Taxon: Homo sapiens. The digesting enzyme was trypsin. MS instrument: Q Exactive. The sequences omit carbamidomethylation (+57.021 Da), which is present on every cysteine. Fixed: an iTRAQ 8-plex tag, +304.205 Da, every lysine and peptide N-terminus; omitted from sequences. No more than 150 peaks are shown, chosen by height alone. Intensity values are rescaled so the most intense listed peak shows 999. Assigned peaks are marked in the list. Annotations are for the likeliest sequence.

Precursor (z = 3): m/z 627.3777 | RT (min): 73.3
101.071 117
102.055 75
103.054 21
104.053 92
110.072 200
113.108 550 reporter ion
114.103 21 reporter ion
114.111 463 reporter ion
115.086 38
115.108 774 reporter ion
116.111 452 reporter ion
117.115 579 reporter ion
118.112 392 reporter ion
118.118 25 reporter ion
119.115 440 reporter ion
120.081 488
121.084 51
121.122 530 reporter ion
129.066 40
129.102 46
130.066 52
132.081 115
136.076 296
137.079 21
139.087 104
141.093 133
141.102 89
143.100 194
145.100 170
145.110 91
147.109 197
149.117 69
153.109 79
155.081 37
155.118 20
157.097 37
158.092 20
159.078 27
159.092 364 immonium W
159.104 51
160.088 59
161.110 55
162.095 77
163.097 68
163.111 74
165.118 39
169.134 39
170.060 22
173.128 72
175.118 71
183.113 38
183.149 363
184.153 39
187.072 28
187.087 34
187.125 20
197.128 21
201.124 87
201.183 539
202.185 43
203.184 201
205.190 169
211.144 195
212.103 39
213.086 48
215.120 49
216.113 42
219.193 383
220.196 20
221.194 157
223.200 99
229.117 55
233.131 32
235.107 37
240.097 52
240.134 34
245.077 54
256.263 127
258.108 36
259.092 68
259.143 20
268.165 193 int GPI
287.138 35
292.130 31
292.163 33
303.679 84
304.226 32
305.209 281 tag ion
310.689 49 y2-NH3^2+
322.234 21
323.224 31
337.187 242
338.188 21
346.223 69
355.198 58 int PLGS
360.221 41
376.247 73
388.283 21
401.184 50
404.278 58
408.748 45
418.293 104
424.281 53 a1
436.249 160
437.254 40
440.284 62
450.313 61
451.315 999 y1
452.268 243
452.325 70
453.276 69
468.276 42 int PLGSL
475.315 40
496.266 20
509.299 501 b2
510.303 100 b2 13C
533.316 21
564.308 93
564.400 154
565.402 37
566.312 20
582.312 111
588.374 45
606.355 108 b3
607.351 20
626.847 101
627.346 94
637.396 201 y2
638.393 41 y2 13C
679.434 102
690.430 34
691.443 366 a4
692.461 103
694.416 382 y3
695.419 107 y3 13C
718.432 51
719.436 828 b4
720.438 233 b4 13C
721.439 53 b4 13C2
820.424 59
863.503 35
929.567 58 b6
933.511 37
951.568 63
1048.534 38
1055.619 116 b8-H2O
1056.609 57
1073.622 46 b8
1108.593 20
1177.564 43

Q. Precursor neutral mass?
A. 1879.111 Da, where the mass equals 3 times (m/z − 1.00728).

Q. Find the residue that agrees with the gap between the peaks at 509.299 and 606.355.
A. The separation is 97.056, consistent with proline (P) at residue mass 97.053.

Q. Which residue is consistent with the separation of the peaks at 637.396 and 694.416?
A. A gap of 57.020 fits glycine (G), residue mass 57.021.

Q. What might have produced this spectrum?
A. FGPIPLGSLGWK, 0.99

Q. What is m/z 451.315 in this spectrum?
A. Ion y1 is the peak at m/z 451.315: the last residue (K), charge 1+.

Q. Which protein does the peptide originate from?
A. NADH dehydrogenase [ubiquinone] 1 alpha subcomplex subunit 9, mitochondrial (NDUFA9, Q16795), residues 223 to 234.

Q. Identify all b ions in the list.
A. b2, b3, b4, b6 and b8.

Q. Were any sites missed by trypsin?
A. None were missed.